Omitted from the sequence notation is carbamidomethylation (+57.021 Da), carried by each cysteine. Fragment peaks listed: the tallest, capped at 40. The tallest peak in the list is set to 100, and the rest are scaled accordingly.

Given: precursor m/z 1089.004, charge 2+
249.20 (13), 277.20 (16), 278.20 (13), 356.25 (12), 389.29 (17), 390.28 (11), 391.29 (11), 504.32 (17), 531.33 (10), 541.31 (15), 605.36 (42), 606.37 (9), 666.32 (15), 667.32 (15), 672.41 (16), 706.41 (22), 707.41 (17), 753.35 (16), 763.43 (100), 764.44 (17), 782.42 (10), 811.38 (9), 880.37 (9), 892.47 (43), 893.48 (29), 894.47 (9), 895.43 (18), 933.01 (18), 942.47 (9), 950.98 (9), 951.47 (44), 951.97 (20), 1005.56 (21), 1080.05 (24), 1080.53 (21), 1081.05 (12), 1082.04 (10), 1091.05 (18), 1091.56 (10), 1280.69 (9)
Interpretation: unknown

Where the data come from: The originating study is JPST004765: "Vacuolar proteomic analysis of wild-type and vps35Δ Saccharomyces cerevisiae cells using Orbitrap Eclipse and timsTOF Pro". Organism: Saccharomyces cerevisiae. Label-free proteomics of vacuoles isolated from wild-type and vps35Δ (retromer-deficient) Saccharomyces cerevisiae BY4741 cells harvested at stationary phase. The aim is to identify retromer cargoes that accumulate on vacuoles when retromer fails and that promote vacuolar membrane curvature linked to lipid droplet degradation. Enzymatic digestion was performed using trypsin. Fragments were measured at unit resolution, so match them within 0.5 m/z.